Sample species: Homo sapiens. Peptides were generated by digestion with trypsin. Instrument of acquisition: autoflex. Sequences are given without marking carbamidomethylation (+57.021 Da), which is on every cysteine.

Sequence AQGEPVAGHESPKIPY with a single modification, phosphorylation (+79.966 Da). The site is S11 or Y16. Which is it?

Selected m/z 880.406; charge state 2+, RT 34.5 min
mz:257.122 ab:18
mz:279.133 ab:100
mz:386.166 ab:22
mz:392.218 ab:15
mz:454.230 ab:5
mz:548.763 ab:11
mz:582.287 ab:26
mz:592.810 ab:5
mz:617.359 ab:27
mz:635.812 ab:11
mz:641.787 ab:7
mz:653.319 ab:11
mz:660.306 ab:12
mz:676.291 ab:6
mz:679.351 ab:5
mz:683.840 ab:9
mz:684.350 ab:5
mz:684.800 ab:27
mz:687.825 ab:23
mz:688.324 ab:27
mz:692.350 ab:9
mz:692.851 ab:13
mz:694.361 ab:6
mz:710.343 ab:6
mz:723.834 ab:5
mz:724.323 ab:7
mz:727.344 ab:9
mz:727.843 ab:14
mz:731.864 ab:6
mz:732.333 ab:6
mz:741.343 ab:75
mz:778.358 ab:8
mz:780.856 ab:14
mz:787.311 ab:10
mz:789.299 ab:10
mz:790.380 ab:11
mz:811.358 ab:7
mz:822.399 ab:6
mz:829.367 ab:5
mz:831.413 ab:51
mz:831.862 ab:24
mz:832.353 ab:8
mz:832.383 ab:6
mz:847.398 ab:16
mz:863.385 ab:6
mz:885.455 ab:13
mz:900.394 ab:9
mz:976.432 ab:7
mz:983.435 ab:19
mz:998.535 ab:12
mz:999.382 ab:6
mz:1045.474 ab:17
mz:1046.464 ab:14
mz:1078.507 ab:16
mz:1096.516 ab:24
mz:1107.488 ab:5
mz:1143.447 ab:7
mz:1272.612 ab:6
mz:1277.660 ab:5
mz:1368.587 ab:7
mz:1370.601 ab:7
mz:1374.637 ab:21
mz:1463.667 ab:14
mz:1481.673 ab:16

Site assignment: S11 (AQGEPVAGHES[Phospho]PKIPY). Localization to S11 is in line with y2 at 279.133, b13++ at 684.800 and b14++ at 741.343; localization to Y16 is not.

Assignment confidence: very high
Peak annotations: 279.13 [y2]; 392.22 [y3]; 617.36 [y5]; 1107.49 [y9]; 1374.64 [y12]; 687.83 [y12++]; 780.86 [y14++]; 257.12 [b3]; 386.17 [b4]; 582.29 [b6]; 653.32 [b7]; 710.34 [b8]; 847.40 [b9]; 976.43 [b10]; 1143.45 [b11]; 1368.59 [b13]; 684.80 [b13++]; 1481.67 [b14]; 741.34 [b14++]; 731.86 [y14-H3PO4++]; 1045.47 [b11-H3PO4]; 635.81 [b13-H3PO4++]; 676.29 [b13-NH3++]; 1463.67 [b14-H2O]; 692.35 [b14-H3PO4++]; 732.33 [b14-H2O++]; 831.41 [precursor-H3PO4++]; 688.32 [y12++ iso1]; 692.85 [b14-H3PO4++ iso1]